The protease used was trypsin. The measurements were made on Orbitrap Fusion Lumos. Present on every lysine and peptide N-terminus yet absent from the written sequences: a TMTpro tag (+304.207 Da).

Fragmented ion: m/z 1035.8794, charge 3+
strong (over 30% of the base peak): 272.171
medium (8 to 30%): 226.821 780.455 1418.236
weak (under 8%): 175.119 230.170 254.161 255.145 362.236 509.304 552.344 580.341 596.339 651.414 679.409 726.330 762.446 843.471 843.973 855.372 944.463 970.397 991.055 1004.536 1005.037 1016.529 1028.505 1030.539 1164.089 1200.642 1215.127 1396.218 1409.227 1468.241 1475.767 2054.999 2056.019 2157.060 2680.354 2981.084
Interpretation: GFAVTPPELTKDDERYPGHDPR
ID confidence: 90%
Modifications: only the fixed ones | Monoisotopic mass: 3104.6176 Da | Precursor error: -0.4 ppm | Share of listed intensity explained: 57% | Backbone bonds with an ion: 7 of 21 | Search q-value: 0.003 | Precursor neutral mass: 3104.616 Da
Fragment ions: y1 175.12, y2-18 254.16, y2-17 255.15, y2 272.17, b1 362.24, b2 509.30, a3 552.34, b3 580.34, a4 651.41, b4 679.41, b5-18 762.45, b5 780.46, b20-17^2 1409.23